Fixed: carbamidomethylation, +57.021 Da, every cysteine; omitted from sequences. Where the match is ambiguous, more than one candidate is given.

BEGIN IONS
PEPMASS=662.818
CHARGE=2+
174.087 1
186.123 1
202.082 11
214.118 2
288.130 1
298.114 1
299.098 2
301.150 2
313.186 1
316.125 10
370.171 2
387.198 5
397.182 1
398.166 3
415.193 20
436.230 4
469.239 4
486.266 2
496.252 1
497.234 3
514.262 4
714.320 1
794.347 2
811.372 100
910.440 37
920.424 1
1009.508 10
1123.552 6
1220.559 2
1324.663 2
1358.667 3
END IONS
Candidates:
* NSNVVPYDFNR (very strong)
Theoretical neutral mass: 1323.6208 Da
Backbone bonds with an ion: 6 of 10
Precursor neutral mass: 1323.621 Da
Stretches of unproven order: N1-S2, Y7-D8, F9-R11
Marked peaks: 174.087 a2, 186.123 int(NV-CO), 202.082 b2, 214.118 int(NV), 288.130 a3, 298.114 b3-H2O, 299.098 b3-NH3, 301.150 int(SNV), 313.186 int(NVV), 316.125 b3, 387.198 a4, 397.182 b4-H2O, 398.166 b4-NH3, 415.193 b4, 436.230 y3, 486.266 a5, 496.252 b5-H2O, 497.234 b5-NH3, 514.262 b5, 714.320 y5, 794.347 y6-NH3, 811.372 y6, 910.440 y7, 1009.508 y8, 1123.552 y9

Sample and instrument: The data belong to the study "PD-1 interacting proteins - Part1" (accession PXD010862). The analysed material came from Mus musculus. Recorded for this sample: material: CD4+ effector T cells; extract: Strep-Tactin affinity purification of PD-1 complexes. The protein sample was treated with trypsin for digestion. The experiment used Orbitrap Fusion Lumos as its mass spectrometer. The software merged each recognised isotope cluster into one peak at charge 1.